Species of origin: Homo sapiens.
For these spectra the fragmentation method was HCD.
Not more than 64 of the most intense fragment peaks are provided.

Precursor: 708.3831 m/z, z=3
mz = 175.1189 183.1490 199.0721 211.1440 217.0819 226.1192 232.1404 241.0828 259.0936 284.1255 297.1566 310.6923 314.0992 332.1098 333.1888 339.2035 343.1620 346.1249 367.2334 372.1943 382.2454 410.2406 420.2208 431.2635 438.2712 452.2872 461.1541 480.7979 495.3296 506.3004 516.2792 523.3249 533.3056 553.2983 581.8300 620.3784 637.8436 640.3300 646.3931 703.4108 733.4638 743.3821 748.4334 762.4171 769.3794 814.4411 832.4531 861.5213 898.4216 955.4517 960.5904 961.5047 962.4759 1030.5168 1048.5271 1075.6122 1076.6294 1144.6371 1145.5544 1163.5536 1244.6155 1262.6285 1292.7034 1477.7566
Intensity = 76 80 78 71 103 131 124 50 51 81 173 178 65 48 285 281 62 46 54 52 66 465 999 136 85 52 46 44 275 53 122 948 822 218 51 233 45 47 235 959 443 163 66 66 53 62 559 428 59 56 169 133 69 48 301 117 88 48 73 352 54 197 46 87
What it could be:
- LPQALPIQVDSEEGLLSTGR (fairly high)
- PLQALPIQVDSEEGLLSTGR (very low)
The order of two neighbouring residues is in doubt.
Elemental formula: C92H155N25O32 | Calculated mass: 2122.1270 Da | Matched intensity: 90% | Bond coverage: 18 of 19 | Source protein: Protocadherin-12 (PCDH12, Q9NPG4) | Taxon: Homo sapiens | Precursor neutral mass: 2122.127 Da
Explained peaks (first sequence): y1 175.1189; y2 232.1404; y3 333.1888; y4 420.2208; y5 533.3056; y6 646.3931; y7 703.4108; y8 832.4531; y9 961.5047; y10 1048.5271; y11 1163.5536; y12 1262.6285; b2 211.1440; b3 339.2035; b4 410.2406; b5 523.3249; b6 620.3784; b7 733.4638; b8 861.5213; b9 960.5904; b10 1075.6122; b14 1477.7566; y5-NH3 516.2792; y8-H2O 814.4411; y10-H2O 1030.5168; y11-H2O 1145.5544; y12-H2O 1244.6155; y14-H2O^2 743.3821; b5-NH3 506.3004; b11-H2O 1144.6371; a2 183.1490; a4 382.2454; a5 495.3296; int SE-H2O 199.0721; int SE 217.0819; int PQ 226.1192; int EE-H2O 241.0828; int EE 259.0936; int PQA 297.1566; int DSE-H2O 314.0992; int DSE 332.1098; int QVD 343.1620; int SEE 346.1249; int PIQV 438.2712; int LPIQ 452.2872; int DSEE 461.1541; int PIQVD 553.2983; int PIQVDS 640.3300